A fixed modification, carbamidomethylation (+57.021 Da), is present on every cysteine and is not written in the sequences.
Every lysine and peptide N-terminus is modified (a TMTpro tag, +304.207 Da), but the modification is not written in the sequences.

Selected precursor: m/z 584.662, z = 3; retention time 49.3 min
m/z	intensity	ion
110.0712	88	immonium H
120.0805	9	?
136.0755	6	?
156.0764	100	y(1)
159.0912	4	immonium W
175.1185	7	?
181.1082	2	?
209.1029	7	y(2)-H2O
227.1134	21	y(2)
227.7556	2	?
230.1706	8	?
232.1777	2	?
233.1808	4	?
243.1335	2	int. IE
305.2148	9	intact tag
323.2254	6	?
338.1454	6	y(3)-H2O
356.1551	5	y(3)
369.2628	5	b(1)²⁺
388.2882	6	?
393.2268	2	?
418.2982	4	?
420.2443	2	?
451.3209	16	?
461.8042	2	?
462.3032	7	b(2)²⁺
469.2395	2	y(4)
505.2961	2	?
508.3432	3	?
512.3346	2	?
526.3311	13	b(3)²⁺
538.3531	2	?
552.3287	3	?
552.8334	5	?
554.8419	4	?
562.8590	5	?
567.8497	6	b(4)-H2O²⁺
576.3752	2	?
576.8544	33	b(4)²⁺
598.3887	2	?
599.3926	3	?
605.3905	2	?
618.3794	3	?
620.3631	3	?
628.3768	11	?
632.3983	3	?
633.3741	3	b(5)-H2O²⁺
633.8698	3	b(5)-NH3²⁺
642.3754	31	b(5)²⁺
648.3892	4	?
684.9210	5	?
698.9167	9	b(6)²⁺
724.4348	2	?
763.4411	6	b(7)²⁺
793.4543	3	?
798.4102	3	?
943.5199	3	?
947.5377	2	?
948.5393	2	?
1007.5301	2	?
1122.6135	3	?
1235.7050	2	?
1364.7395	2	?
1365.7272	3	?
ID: KWQTMIEAH, probability 0.99
Cleavages seen: 8 of 8
Organism: Homo sapiens
Measured neutral mass: 1750.964 Da
Termini: one end was not made by the enzyme

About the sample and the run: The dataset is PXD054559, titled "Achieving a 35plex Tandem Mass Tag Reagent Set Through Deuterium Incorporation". Biological source: Homo sapiens. Recorded for this sample: material: cells. The digest was prepared with trypsin. The fragmentation method was HCD.